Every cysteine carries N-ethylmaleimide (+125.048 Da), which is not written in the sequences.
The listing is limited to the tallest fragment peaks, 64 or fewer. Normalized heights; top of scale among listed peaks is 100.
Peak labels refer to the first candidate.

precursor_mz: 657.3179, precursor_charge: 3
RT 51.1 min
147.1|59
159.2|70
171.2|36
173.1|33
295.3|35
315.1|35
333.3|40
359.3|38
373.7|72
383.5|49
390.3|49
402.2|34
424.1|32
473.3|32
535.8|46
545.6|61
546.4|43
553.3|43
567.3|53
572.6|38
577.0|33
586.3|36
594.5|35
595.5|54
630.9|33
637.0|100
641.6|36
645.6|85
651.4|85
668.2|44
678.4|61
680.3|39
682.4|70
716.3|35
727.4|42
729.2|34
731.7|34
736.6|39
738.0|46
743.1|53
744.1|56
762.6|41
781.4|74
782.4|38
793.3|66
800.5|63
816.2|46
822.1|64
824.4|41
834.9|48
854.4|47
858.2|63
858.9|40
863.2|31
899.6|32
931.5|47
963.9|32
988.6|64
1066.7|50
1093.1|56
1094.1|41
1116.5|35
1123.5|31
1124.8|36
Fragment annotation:
y1	147.1
imm. W	159.2
b9^2	545.6
y5	567.3
b10^2	595.5
prec-H2O^3	651.4
y6	680.3
y7	781.4
y7 13C	782.4
y10	1066.7
y11	1123.5
Candidates, best first:
1. (ac)-HDWHQTGGEVTISVYAK [50%]

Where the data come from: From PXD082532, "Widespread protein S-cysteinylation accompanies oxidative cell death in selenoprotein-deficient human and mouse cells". The study's record names Homo sapiens and Mus musculus. Conditions of this sample: extract: in-gel tryptic digest. For digestion, trypsin was used. Mass spectrometer: Orbitrap Fusion Lumos. Fragmentation method: HCD. Fragments were measured at unit resolution, so match them within 0.5 m/z.